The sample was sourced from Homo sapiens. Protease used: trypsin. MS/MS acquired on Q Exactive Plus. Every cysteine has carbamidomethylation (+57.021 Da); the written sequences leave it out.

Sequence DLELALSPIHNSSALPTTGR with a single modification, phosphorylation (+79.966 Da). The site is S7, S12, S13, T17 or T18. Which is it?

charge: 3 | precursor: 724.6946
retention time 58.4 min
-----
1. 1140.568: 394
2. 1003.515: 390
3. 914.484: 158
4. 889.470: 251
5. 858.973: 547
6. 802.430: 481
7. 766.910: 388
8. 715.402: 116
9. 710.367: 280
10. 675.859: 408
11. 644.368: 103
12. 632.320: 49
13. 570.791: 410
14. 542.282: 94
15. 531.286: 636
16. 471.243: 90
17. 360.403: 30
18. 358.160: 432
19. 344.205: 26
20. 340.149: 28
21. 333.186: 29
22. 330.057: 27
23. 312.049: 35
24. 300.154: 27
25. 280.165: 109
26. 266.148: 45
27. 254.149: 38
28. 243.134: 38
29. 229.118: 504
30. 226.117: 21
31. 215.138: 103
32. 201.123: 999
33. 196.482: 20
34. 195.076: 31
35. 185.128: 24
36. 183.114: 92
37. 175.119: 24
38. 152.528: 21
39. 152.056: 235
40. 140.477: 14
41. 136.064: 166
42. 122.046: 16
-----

The modification sits at S7, so the peptide is DLELALS(ph)PIHNSSALPTTGR. S7 fits y11²⁺ at 570.791, y13²⁺ at 675.859 and y11 at 1140.568; the alternative, S12, fails to. y11²⁺ at 570.791, y13²⁺ at 675.859 and y11 at 1140.568 can be explained by S7 but not by S13. The assignment to S7 agrees with y5 at 531.286, y11²⁺ at 570.791 and y13²⁺ at 675.859, while the assignment to T17 does not.

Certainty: 99%
What each peak is: 175.119 is y1 | 185.128 is internal LA | 201.123 is a2 | 215.138 is internal LE-CO | 229.118 is b2 | 243.134 is internal LE | 266.148 is y5²⁺ | 300.154 is internal PTT | 333.186 is y3 | 340.149 is b3-H2O | 358.160 is b3 | 471.243 is b4 | 531.286 is y5 | 542.282 is b5 | 570.791 is y11²⁺ | 644.368 is y6 | 675.859 is y13²⁺ | 710.367 is y14-H3PO4²⁺ | 715.402 is y7 | 766.910 is y15-H3PO4²⁺ | 802.430 is y8 | 858.973 is y17-H3PO4²⁺ | 889.470 is y9 | 1003.515 is y10 | 1140.568 is y11